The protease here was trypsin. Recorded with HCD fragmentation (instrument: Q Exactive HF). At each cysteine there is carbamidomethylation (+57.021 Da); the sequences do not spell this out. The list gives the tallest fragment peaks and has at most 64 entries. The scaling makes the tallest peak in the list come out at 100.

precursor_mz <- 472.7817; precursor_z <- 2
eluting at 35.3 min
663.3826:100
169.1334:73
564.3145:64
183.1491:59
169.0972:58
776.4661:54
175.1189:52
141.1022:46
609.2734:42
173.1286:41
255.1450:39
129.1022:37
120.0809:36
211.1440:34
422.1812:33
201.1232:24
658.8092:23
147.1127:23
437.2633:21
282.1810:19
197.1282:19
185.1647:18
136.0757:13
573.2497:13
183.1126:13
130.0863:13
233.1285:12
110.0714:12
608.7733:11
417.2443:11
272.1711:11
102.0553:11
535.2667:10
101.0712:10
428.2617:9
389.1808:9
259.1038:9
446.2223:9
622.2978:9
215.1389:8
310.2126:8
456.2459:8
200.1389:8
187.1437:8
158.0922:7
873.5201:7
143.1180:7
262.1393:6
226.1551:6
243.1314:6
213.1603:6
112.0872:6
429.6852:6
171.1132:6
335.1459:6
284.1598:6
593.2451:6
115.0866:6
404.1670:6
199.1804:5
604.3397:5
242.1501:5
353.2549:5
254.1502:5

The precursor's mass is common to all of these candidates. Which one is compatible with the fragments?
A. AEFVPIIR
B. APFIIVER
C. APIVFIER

C. Matched b and y ions: 3 for A, 5 for B and 9 for C.

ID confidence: confident, 99%
Labelled peaks:
- y5, 663.3826
- y4, 564.3145
- b2, 169.0972
- y6, 776.4661
- y1, 175.1189
- a2, 141.1022
- imm(F), 120.0809
- y7++, 437.2633
- b3, 282.1810
- y3, 417.2443
- imm(E), 102.0553
- y7-H2O++, 428.2617
- int(PIV), 310.2126
- y1-NH3, 158.0922
- y7, 873.5201
- imm(R-NH3), 112.0872